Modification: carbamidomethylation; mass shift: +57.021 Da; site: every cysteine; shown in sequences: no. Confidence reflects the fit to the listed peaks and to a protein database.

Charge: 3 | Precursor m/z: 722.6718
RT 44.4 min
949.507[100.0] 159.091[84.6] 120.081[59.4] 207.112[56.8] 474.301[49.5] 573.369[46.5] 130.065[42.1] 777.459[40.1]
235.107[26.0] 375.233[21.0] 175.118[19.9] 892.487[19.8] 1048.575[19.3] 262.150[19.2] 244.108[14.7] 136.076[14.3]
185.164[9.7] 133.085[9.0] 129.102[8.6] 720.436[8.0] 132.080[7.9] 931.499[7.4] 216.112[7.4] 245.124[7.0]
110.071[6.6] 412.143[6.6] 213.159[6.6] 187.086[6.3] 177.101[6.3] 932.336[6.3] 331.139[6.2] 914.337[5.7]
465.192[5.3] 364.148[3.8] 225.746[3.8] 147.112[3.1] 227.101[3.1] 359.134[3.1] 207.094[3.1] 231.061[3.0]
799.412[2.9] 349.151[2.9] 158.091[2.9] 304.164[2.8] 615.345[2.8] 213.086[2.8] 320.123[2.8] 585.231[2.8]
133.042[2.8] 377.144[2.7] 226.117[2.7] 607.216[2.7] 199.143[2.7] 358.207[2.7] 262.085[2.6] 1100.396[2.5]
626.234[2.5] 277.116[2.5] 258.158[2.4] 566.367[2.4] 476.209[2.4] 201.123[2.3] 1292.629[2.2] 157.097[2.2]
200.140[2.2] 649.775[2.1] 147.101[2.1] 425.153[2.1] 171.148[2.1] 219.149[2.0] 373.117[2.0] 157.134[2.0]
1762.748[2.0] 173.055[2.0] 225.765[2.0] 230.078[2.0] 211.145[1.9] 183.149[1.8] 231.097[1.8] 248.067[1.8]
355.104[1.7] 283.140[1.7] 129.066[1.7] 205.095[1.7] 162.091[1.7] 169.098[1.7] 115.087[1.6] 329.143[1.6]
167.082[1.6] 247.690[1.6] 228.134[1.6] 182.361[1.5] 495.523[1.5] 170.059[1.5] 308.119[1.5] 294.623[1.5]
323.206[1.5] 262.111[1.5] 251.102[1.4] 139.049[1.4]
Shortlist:
1. SFETCSYGWVGDGFVVISR (prob. 0.99)
Modified residues: only the fixed ones; Error: +2.2 ppm; Matched intensity: 80%; Species: Homo sapiens
Peak identities: F immonium at 120.08 | int. VG-CO at 129.10 | C(cam) immonium at 133.04 | Y immonium at 136.08 | int. VG at 157.10 | y1-NH3+ at 158.09 | W immonium at 159.09 | int. VV-CO at 171.15 | int. GD at 173.06 | y1+ at 175.12 | int. GF-CO at 177.10 | int. VI-CO at 185.16 | int. VV at 199.14 | int. IS at 201.12 | int. GF at 205.10 | a2+ at 207.11 | int. ET-H2O at 213.09 | int. VI at 213.16 | int. GW-CO at 216.11 | int. GDG at 230.08 | int. ET at 231.10 | b2+ at 235.11 | int. GW at 244.11 | y2-NH3+ at 245.12 | int. CS at 248.07 | int. SY at 251.10 | int. TC at 262.09 | y2+ at 262.15 | int. FE at 277.12 | int. GFV at 304.16 | int. DGF at 320.12 | int. VGDG at 329.14 | y3-NH3+ at 358.21 | b3+ at 364.15 | y3+ at 375.23 | int. GDGF at 377.14 | b4+ at 465.19 | y4+ at 474.30 | y5+ at 573.37 | b5-H2O+ at 607.22 | y6+ at 720.44 | y7+ at 777.46 | y8+ at 892.49 | b8-H2O+ at 914.34 | y9-H2O+ at 931.50 | b8+ at 932.34 | y9+ at 949.51 | y10+ at 1048.58

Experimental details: Organism of origin: Homo sapiens. Sample details: material: urine; clinical group: healthy; extract: protein fraction (ultrafiltration retentate, digested); fraction: fraction 6; method: LC-MS/MS, Q Exactive. Peptide fragmentation: HCD.